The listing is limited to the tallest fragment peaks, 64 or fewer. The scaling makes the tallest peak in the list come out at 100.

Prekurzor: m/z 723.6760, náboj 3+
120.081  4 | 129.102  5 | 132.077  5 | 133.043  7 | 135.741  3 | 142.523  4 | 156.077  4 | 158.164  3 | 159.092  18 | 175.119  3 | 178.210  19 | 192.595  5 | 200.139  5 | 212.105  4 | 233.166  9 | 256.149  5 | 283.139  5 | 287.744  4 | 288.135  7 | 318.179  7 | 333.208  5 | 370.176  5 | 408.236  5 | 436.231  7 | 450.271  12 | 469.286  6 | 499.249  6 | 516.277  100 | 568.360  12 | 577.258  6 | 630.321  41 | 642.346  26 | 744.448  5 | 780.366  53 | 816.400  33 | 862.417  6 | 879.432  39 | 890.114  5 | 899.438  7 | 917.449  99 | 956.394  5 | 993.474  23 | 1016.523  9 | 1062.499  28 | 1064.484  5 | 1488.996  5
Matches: {"LNAHTQDVNC(cam)VTWNPTGNK": "confident, 99%"}
PTMs: carbamidomethylation on C10; Elemental formula: C91H141N29O31S; Precursor mass error: -0.3 ppm; Matched intensity: 71%; Bonds covered: 10 of 18; Protein match: Probable cytosolic iron-sulfur protein assembly protein Ciao1 (LOC113504425, A0A7E5WPA0); Organism: Trichoplusia ni; Measured neutral mass: 2168.006 Da; Stretches of unproven order: L1-H4, T5-D7, P15-T16, G17-K19
Explained peaks: 318.179 [y3]; 516.277 [y5]; 630.321 [y6]; 816.400 [y7]; 917.449 [y8]; 1016.523 [y9]; 436.231 [b4]; 780.366 [b7]; 879.432 [b8]; 993.474 [b9]; 577.258 [b10^2]; 129.102 [y1-H2O]; 499.249 [y5-NH3]; 899.438 [y8-H2O]; 200.139 [a2]; 408.236 [a4]; 212.105 [internal NP]; 288.135 [internal TW]; 133.043 [immonium C(cam)]; 159.092 [immonium W]

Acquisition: The study's record names Spodoptera frugiperda and Trichoplusia ni. The digestion used trypsin. Charge deconvolution was applied to those fragments whose charge was readable.